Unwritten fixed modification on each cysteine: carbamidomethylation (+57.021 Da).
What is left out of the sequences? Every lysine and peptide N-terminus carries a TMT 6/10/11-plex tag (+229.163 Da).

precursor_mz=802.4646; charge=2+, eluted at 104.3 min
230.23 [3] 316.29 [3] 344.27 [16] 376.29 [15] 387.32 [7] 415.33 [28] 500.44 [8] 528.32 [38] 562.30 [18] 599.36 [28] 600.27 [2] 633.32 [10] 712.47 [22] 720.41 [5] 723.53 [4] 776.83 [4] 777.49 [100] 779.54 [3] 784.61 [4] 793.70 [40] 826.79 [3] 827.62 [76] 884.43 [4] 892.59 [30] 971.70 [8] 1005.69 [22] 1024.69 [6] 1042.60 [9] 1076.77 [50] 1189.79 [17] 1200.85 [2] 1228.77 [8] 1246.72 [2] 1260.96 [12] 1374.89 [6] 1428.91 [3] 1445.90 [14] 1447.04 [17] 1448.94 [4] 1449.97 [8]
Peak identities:
316.29	a1
344.27	b1
376.29	y1
387.32	a2
415.33	b2
500.44	a3
528.32	b3
562.30	y2
599.36	b4
600.27	b4 iso1
633.32	y3
712.47	b5
720.41	y4
777.49	y5
793.70	p-H2O^2
827.62	b6
884.43	b7
892.59	y6
971.70	b8
1005.69	y7
1024.69	b9-H2O
1042.60	b9
1076.77	y8
1189.79	y9
1200.85	a10
1228.77	b10
1260.96	y10
Possible identities:
  NAIALDGSAWK [firm, 99%]
PTMs: only the fixed ones
Chemical formula: C67[13C]8H120N16[15N]2O20
Theoretical neutral mass: 1602.9135 Da
Precursor error: +0.7 ppm
Bond coverage: 10 of 10
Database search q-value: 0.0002
Precursor neutral mass: 1602.915 Da
Order taken from the database: none

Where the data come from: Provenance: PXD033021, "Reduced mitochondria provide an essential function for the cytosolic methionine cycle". Species: Paratrimastix pyriformis. Conditions of this sample: material: cells; tmt channels: differential centrifugation subcellular fractions (LOPIT). The digestion used trypsin. Tandem mass spectra were obtained on Orbitrap Fusion by means of CID fragmentation. Fragment masses are of low resolution, good to about 0.5 m/z.